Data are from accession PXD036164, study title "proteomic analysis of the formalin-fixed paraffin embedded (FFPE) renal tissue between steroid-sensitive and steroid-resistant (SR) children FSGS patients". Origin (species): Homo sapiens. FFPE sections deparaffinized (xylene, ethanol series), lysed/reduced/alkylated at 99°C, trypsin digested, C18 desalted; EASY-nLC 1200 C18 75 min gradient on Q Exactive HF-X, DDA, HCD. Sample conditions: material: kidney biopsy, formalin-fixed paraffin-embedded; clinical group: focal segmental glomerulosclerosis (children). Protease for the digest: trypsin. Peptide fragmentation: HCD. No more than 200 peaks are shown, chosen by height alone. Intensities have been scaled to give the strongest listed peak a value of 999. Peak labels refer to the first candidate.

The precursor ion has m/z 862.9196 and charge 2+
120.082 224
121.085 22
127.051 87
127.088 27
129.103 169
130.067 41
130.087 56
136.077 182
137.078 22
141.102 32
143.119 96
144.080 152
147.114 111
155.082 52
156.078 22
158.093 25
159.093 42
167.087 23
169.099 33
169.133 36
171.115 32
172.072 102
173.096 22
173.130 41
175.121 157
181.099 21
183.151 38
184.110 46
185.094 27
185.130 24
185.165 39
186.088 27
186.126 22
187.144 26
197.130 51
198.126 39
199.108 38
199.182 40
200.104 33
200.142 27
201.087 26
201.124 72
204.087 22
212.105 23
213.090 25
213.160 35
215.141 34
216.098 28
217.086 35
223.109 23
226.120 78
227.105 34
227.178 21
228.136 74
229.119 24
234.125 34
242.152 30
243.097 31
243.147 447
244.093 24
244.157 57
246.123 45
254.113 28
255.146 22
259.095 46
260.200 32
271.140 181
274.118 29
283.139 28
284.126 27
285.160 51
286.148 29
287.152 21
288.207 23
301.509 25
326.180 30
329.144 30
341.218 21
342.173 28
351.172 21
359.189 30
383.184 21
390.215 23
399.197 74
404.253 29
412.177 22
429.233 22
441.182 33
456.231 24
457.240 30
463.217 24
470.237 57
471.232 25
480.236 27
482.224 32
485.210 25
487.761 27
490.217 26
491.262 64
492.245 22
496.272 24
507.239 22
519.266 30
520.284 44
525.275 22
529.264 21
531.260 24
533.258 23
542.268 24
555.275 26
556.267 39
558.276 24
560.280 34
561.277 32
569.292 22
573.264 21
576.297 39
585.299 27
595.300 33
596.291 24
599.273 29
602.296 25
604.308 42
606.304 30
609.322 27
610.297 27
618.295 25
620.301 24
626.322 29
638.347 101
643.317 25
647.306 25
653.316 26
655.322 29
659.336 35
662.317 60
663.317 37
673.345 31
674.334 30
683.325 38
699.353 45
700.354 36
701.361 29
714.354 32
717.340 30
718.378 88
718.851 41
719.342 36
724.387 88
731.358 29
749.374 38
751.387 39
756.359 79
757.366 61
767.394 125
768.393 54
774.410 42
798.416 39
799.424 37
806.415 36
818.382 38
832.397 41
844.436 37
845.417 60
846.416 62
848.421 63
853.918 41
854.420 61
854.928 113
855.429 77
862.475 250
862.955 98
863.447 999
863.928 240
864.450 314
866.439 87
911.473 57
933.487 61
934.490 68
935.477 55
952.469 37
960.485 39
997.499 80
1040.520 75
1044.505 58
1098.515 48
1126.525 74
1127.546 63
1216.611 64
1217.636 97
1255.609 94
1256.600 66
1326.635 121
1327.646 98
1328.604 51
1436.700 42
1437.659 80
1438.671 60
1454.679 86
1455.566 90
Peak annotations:
ion	m/z
y1	147.11
y2	260.20
y4	404.25
y6	638.35
y7	767.39
y9	997.50
y10	1126.53
y11	1255.61
y12	1326.64
y13	1454.68
b1	172.07
b2	271.14
b3	399.20
b4	470.24
b5	599.27
y1-H2O	129.10
y1-NH3	130.09
y7-H2O	749.37
y13-H2O	1436.70
y13-NH3	1437.66
y13-H2O++	718.85
y13-NH3++	719.34
b2-NH3	254.11
a2	243.15
precursor-H2O++	853.92
int QAE	329.14
int VEFS	463.22
imm F	120.08
imm F iso1	121.09
y7 iso1	768.39
precursor-H2O++ iso1	854.42
precursor-H2O++ iso2	854.93
precursor-H2O++ iso3	855.43
y12 iso1	1327.65
y13-NH3 iso1	1438.67
Best match: (cam)-NVQAEEMVEFSSGLK
Probability: 90%
Runners-up: none found
PTMs: carbamidomethylation on the N-terminus | Formula: C73H117N19O27S | Intensity explained: 27% | Protein match: ATP synthase F(1) complex subunit alpha, mitochondrial (ATP5F1A, P25705) | Measured neutral mass: 1723.825 Da